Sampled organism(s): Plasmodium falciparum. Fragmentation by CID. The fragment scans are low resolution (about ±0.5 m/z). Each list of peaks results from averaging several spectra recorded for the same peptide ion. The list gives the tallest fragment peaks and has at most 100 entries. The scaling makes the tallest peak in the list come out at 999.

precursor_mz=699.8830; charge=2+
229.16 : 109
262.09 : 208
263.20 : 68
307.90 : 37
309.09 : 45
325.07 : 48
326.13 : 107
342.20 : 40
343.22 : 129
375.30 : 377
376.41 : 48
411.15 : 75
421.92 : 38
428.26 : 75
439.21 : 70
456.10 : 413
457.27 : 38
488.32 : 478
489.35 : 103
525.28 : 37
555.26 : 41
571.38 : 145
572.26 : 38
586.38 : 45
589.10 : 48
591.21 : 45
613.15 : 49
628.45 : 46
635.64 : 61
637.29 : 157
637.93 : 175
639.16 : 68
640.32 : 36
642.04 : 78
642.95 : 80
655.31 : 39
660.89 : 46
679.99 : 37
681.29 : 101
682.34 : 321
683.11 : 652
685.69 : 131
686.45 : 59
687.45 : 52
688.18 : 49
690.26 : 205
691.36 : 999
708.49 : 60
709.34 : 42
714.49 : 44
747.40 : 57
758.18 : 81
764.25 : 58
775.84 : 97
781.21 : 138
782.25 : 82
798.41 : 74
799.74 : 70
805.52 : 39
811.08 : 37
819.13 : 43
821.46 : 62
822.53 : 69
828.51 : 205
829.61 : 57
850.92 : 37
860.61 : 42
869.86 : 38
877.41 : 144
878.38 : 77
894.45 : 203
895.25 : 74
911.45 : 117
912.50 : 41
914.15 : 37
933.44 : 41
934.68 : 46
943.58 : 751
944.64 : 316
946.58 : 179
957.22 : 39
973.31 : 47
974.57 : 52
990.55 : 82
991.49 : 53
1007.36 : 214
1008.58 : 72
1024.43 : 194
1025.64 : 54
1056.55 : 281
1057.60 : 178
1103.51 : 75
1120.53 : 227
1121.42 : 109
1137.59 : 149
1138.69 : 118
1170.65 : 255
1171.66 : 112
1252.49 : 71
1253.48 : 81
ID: NNNIDNILLLDK
ID confidence: 99%
Theoretical neutral mass: 1397.7514 Da
Intensity explained: 52%
Backbone bonds with an ion: 10 of 11
Peak assignments: {"229.16": "b_2", "262.09": "y_2", "325.07": "b_3-H2O", "326.13": "b_3-NH3", "343.22": "b_3", "375.30": "y_3", "376.41": "y_3 isotope", "428.26": "a_4", "439.21": "b_4-NH3", "456.10": "b_4", "457.27": "b_4 isotope", "488.32": "y_4", "489.35": "y_4 isotope", "571.38": "b_5", "572.26": "b_5 isotope", "714.49": "y_6", "781.21": "b_7-NH3", "782.25": "b_7-NH3 isotope", "798.41": "b_7", "828.51": "y_7", "829.61": "y_7 isotope", "894.45": "b_8-NH3", "895.25": "b_8-NH3 isotope", "911.45": "b_8", "912.50": "b_8 isotope", "943.58": "y_8", "944.64": "y_8 isotope", "1007.36": "b_9-NH3", "1024.43": "b_9", "1056.55": "y_9", "1057.60": "y_9 isotope", "1120.53": "b_10-NH3", "1121.42": "b_10-NH3 isotope", "1137.59": "b_10", "1138.69": "b_10 isotope", "1170.65": "y_10", "1171.66": "y_10 isotope", "1252.49": "b_11"}